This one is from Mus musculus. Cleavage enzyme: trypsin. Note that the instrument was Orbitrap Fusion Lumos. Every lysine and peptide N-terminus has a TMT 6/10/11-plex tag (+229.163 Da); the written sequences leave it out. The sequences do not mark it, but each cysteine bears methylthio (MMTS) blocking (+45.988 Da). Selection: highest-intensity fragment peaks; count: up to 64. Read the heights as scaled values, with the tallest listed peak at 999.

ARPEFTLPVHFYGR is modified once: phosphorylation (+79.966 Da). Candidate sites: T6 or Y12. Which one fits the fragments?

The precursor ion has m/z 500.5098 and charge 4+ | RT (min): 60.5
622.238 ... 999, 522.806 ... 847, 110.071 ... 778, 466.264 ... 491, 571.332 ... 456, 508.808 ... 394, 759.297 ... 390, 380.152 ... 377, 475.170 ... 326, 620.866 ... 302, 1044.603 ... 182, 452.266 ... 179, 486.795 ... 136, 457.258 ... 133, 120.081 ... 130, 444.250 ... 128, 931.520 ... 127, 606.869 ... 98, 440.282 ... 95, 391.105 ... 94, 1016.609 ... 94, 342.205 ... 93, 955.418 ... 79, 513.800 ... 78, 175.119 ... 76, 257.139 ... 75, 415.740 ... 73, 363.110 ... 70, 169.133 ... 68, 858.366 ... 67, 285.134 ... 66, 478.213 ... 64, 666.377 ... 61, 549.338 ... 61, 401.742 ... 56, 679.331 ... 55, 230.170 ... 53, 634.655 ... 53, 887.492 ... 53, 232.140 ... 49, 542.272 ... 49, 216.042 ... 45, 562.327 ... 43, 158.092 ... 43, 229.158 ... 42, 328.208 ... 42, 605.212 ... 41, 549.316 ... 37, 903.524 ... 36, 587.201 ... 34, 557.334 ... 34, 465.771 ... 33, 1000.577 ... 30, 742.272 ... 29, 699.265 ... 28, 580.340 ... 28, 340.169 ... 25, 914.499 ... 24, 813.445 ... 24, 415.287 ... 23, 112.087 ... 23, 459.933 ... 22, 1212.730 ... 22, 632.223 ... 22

Y12 carries the modification: ARPEFTLPVHFY(ph)GR. When tested against b6++ at 466.264, b7++ at 522.806 and y4 at 622.238, the placement at Y12 holds and the placement at T6 does not.

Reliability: secure
Peak identities:
110.071  H immonium
112.087  R-NH3 immonium
120.081  F immonium
158.092  y1-NH3
175.119  y1
216.042  Y(ph) immonium
229.158  b2++
230.170  cleaved tag
232.140  y2
257.139  internal-HF-CO
285.134  internal-HF
342.205  b4++
363.110  internal-FY(ph)-CO
380.152  y5++
391.105  internal-FY(ph)
415.740  b5++
440.282  b2-NH3
457.258  b6-H2O++
459.933  b10+++
466.264  b6++
475.170  y3
478.213  y7++
513.800  b7-H2O++
522.806  b7++
562.327  b8-H2O++
571.332  b8++
605.212  y4-NH3
620.866  b9++
622.238  y4
666.377  b4-NH3
742.272  y5-NH3
759.297  y5
813.445  b5-NH3
858.366  y6
903.524  a6
914.499  b6-NH3
931.520  b6
955.418  y7
1016.609  a7
1044.603  b7